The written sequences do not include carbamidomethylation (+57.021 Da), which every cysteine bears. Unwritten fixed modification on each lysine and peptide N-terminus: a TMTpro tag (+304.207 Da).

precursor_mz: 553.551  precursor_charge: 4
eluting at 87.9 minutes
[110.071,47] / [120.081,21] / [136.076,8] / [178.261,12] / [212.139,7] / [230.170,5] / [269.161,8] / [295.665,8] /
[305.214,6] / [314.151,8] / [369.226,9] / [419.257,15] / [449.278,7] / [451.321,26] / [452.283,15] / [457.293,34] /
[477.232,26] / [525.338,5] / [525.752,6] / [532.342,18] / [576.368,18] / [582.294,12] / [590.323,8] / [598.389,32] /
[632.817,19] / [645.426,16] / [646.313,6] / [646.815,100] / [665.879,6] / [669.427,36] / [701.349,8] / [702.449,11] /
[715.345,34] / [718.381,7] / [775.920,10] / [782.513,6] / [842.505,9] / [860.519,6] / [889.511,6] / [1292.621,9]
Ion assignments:
* 110.07 = imm. H
* 120.08 = imm. F
* 136.08 = imm. Y
* 305.21 = intact tag
* 419.26 = b1
* 451.32 = y1
* 590.32 = b3
* 598.39 = y2
* 665.88 = y8^2
* 669.43 = y3
* 701.35 = b5-NH3
* 715.35 = b10^2
* 718.38 = b5
* 775.92 = y10^2
* 782.51 = y4
* 1292.62 = b9
Proposed peptide: NNGAGYFLEHLAFK plus a sodium ion in place of a proton (+21.982 Da), site not determined (prob. 0.90)
Source protein: Cytochrome b-c1 complex subunit 1, mitochondrial (Uqcrc1, Q9CZ13)

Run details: The sample was sourced from Mus musculus. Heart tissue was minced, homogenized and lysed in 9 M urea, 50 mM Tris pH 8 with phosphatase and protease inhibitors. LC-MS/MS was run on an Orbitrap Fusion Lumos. Experimental condition: material: heart. Proteolysis was carried out with trypsin. Data were collected with HCD fragmentation on Orbitrap Fusion Lumos.